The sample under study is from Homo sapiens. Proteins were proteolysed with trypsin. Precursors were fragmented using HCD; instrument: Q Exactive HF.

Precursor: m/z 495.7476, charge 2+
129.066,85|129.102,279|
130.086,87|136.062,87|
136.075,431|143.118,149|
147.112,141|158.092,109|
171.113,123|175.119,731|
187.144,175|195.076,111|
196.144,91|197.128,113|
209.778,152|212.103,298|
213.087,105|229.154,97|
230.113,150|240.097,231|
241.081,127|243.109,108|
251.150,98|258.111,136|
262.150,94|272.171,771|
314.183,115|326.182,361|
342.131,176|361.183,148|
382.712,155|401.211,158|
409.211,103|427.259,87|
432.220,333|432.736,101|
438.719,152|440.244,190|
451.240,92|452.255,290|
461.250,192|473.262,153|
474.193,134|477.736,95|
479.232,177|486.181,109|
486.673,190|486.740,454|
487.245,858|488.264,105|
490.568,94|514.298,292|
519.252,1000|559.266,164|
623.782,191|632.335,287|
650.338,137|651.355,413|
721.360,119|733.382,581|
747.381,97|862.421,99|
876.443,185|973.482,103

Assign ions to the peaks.
y1 = 175.119 | y3 = 361.183 | y4 = 432.220 | y5 = 519.252 | y6 = 632.335 | y7 = 733.382 | y8 = 862.421 | b2 = 258.111 | b5 = 559.266 | y1-NH3 = 158.092 | b2-H2O = 240.097 | b2-NH3 = 241.081 | b3-NH3 = 342.131 | a2 = 230.113 | precursor-H2O 2+ = 486.740

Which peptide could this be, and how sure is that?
{"QETLSAADR": "99%"}